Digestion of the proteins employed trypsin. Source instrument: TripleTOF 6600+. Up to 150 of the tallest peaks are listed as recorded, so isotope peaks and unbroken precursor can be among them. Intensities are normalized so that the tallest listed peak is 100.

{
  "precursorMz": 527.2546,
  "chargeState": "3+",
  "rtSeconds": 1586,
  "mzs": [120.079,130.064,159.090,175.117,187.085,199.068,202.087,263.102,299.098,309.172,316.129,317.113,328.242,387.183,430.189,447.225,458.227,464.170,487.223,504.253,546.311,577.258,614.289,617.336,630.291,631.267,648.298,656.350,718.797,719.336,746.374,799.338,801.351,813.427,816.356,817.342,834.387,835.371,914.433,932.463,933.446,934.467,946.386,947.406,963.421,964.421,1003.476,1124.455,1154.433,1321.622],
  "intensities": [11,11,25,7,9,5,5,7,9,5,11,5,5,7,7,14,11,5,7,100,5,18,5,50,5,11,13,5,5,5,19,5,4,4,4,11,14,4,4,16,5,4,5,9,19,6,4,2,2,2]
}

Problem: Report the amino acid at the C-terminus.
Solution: It is arginine (R).

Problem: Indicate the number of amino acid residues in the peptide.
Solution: Number of residues: 14.

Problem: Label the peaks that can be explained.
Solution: y1 +R (175.12), y4 +NSA (447.23), y5 +G (504.25), y6 +I (617.34), y6 2+ (309.17), y7 +E (746.37), y8 +W (932.46), y9 +A (1003.48), b2 +FD (263.10), b4 +SN (464.17), b5 +L (577.26), b6 +A (648.30), b7 +W (834.39), b8 +E (963.42), y5-NH3 (487.22), y8-H2O (914.43), y8-NH3 2+ (458.23), b6-H2O (630.29), b6-NH3 (631.27), b7-H2O (816.36), b7-NH3 (817.34), b8-NH3 (946.39), internal WE (316.13), immonium F (120.08), immonium W (159.09), b8 iso1 (964.42)

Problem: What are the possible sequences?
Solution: FDSNLAWEIGNSAR, firm

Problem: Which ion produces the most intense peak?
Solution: The peak at m/z 504.253 is the ion y5, which here means the last 5 residues (GNSAR), charge 1+.

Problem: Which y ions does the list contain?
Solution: y1, y4, y5, y6, y7, y8 and y9.

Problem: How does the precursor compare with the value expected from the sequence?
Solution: Theoretical m/z = 527.2548, thus error = -0.4 ppm.